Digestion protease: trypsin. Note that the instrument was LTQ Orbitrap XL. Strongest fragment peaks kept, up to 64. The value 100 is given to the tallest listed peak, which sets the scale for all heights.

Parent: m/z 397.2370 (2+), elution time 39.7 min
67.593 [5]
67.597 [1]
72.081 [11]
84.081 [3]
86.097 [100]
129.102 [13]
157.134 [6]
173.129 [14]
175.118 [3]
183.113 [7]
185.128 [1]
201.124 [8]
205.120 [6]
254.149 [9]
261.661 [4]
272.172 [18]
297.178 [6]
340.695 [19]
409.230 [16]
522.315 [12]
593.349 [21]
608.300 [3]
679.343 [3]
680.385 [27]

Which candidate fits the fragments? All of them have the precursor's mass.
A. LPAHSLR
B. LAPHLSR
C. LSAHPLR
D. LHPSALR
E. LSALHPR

Chosen: E (LSALHPR). b and y ions matched to peaks: 3 for A, 4 for B, 8 for C, 3 for D and 10 for E.

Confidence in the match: 0.99
Marked peaks:
m/z 86.097: immonium L/I
m/z 157.134: internal AL-28
m/z 173.129: a2
m/z 175.118: y1
m/z 183.113: b2-18
m/z 185.128: internal AL
m/z 201.124: b2
m/z 254.149: b3-18
m/z 261.661: y4^2+
m/z 272.172: y2
m/z 297.178: y5^2+
m/z 340.695: y6^2+
m/z 409.230: y3
m/z 522.315: y4
m/z 593.349: y5
m/z 680.385: y6